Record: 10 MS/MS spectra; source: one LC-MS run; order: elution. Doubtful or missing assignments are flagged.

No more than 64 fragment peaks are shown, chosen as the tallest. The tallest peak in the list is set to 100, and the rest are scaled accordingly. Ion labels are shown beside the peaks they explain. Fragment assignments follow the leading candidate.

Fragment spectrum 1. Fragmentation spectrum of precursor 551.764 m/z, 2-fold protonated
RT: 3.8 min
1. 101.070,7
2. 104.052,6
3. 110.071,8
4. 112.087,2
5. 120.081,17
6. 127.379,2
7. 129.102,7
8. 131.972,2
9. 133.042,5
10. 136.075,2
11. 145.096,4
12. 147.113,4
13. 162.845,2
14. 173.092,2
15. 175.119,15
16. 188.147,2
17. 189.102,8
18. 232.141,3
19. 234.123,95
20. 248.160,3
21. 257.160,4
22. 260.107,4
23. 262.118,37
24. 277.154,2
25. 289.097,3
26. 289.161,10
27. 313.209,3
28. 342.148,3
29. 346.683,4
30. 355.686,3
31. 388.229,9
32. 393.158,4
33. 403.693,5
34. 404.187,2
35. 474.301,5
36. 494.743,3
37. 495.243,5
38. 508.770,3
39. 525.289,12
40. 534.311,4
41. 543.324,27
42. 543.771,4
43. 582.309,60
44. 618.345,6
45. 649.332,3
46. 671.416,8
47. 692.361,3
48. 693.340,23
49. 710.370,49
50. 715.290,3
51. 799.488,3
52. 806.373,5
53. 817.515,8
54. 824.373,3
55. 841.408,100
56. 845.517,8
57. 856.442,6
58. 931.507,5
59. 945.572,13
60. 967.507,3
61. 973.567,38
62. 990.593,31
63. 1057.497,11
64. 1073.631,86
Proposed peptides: no reliable match

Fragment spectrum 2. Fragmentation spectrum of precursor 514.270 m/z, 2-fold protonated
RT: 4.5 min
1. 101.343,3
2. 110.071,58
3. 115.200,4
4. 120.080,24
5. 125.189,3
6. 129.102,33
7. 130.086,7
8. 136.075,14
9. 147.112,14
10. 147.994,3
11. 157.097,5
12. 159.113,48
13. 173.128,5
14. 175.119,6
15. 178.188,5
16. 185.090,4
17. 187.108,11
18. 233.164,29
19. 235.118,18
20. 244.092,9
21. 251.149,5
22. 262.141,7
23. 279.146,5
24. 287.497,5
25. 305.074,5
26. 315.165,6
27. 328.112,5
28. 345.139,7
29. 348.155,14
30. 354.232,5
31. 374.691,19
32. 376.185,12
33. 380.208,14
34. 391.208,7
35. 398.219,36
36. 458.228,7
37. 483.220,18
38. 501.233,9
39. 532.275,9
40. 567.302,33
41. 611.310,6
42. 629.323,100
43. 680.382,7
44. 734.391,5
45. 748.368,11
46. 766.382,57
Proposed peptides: no peptide assigned

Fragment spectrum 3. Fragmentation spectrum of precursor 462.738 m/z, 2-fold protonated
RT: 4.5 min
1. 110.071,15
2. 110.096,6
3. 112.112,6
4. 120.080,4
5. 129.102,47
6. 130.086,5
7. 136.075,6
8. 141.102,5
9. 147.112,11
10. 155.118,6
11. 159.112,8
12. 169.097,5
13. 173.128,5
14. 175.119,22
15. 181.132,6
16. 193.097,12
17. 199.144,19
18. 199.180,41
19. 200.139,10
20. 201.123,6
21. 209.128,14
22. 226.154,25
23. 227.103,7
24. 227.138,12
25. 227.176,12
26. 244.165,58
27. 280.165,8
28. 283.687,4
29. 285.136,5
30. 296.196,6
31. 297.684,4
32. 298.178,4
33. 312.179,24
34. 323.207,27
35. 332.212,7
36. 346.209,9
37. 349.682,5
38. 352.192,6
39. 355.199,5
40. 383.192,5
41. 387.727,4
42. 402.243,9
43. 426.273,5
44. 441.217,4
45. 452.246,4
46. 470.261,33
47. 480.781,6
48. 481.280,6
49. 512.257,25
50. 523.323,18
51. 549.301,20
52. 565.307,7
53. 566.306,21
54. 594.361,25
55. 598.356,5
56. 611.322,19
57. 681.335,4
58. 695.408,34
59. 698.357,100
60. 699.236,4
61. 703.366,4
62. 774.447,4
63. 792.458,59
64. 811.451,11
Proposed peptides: none found

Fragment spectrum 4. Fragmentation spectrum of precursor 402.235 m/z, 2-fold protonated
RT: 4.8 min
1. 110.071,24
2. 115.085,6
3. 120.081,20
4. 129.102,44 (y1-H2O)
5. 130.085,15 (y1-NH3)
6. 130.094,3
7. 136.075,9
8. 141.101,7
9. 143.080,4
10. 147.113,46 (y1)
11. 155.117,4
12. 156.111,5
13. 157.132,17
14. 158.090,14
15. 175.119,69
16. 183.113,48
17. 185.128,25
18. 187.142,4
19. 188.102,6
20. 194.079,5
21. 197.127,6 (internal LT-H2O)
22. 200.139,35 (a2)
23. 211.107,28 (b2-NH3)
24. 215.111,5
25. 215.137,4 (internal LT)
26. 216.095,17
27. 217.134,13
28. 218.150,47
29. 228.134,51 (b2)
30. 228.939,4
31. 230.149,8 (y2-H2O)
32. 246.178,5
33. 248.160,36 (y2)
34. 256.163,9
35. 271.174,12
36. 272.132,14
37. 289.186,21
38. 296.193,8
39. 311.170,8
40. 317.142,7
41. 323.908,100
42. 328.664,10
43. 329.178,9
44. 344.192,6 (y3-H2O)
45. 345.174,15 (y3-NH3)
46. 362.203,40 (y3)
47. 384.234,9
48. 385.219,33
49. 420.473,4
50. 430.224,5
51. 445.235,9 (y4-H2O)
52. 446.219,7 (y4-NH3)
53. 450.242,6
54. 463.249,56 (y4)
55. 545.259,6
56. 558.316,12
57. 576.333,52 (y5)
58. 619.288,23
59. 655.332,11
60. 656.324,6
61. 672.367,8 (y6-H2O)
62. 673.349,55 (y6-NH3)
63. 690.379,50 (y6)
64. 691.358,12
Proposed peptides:
* LNLTNTK: probable
PTMs: none
Intensity explained: 45%
Bonds covered: 6 of 6

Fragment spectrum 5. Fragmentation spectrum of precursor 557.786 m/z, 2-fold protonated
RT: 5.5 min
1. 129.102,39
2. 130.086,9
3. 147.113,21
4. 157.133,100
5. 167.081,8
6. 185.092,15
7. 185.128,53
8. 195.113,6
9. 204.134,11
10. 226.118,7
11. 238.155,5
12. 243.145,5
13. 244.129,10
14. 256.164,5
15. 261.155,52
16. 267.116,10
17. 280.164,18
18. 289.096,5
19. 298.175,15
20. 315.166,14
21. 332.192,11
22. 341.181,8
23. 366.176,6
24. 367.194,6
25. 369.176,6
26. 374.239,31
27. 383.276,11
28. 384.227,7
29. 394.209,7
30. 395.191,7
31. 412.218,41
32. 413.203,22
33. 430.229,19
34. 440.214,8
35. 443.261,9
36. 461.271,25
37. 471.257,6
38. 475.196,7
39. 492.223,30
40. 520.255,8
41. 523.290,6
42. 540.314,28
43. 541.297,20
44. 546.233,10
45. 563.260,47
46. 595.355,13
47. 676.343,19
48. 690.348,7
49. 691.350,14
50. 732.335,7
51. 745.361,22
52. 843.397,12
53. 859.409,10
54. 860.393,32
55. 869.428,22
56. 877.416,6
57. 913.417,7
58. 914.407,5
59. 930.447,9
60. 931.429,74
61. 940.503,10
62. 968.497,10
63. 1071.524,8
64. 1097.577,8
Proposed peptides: not identified

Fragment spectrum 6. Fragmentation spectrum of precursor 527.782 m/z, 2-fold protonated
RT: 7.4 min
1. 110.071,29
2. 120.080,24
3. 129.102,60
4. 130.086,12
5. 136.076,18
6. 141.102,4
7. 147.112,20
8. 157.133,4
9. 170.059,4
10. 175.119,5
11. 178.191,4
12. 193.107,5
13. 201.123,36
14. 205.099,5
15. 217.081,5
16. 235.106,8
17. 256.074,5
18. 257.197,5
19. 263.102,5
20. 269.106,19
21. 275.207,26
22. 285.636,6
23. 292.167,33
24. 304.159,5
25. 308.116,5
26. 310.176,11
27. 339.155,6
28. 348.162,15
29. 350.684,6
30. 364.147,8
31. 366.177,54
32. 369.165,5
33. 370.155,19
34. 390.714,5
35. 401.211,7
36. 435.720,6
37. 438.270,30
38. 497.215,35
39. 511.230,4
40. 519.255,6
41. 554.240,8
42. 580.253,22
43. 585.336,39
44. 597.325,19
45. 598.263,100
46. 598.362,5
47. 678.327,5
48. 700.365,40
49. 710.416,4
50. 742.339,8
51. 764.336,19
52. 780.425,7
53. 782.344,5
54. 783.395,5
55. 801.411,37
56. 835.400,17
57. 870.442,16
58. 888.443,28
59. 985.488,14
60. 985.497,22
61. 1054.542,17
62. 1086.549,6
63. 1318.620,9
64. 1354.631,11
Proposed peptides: no confident match
Seems to contain ions of: DIHMTPSTDFYKK [z=3] - y1 at 147.112; y2 at 275.207; b3 at 366.177; y3 at 438.270; b4 at 497.215; y4 at 585.336; b5 at 598.263; y5 at 700.365; y6 at 801.411; y7 at 888.443; y8 at 985.497; y9 at 1086.549

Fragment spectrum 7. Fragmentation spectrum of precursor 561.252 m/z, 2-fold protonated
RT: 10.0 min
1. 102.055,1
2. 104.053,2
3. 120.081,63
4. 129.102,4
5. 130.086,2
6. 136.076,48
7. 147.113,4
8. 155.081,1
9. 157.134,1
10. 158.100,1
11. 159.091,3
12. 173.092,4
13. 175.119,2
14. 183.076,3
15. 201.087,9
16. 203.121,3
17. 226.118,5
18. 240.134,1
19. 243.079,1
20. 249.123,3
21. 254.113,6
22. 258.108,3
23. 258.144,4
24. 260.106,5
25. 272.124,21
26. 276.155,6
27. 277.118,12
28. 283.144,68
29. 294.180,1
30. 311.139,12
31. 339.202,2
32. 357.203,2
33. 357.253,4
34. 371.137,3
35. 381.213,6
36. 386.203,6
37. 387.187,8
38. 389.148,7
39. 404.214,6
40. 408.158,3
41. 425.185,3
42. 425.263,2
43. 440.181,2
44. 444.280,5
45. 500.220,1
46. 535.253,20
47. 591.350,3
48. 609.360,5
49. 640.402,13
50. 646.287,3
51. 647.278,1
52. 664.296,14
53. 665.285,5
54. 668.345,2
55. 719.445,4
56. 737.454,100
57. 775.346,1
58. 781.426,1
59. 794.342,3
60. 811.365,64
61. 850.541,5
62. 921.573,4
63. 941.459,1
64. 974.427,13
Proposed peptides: not identified

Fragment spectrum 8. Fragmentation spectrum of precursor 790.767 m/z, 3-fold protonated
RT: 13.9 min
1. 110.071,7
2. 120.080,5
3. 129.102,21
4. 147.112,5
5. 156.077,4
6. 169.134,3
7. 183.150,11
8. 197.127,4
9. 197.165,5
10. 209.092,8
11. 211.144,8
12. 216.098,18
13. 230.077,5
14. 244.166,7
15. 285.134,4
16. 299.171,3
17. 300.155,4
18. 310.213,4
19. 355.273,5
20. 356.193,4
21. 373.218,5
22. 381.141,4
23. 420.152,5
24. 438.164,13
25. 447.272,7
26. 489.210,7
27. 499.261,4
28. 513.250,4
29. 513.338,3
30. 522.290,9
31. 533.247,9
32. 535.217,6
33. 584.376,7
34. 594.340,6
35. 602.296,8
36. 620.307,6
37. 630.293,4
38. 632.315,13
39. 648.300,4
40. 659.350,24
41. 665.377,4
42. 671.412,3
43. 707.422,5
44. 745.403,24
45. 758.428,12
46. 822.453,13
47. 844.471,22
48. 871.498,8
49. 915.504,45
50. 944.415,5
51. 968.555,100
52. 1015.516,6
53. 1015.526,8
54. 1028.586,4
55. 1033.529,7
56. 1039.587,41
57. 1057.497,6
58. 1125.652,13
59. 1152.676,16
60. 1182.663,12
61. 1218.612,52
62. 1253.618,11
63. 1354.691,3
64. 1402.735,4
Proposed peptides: none found

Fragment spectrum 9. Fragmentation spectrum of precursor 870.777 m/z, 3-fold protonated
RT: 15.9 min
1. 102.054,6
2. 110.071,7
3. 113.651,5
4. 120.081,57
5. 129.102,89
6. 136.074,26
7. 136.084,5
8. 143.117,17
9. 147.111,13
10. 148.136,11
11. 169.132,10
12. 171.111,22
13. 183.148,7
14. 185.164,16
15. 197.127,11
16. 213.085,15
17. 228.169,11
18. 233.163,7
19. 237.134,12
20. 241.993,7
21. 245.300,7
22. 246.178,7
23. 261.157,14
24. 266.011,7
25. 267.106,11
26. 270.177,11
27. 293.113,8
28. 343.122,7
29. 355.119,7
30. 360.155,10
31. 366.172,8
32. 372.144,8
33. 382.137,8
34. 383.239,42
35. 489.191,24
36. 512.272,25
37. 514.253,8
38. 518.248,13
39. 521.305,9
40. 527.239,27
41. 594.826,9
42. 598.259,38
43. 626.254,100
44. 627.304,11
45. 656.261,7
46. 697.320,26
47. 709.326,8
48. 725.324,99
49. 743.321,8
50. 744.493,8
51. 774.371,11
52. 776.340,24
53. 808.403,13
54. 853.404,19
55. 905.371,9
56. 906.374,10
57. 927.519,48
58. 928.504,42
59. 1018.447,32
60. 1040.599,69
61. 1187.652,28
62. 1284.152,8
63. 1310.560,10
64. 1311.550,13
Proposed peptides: no reliable match

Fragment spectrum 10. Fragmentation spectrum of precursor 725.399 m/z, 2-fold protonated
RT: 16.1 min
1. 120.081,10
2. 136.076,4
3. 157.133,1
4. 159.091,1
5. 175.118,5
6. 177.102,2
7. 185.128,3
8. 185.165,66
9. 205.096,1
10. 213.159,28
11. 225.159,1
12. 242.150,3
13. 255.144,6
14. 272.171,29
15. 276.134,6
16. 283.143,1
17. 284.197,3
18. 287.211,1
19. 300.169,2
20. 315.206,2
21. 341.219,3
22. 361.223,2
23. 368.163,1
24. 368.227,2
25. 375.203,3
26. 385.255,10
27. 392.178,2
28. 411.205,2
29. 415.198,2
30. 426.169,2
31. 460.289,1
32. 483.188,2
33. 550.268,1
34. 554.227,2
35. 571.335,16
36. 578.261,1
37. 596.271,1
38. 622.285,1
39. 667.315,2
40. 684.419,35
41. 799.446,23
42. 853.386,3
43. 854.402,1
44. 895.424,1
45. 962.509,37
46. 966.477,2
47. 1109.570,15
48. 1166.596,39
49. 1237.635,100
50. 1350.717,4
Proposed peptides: no reliable match

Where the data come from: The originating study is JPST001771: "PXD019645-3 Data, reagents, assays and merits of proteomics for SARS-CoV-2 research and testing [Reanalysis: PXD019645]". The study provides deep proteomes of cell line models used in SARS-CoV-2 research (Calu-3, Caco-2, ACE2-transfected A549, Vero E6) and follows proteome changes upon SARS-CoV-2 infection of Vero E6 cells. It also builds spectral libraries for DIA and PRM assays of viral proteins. The sample: material: cells. The enzyme used for digestion was trypsin. Acquisition instrument: Orbitrap Fusion Lumos.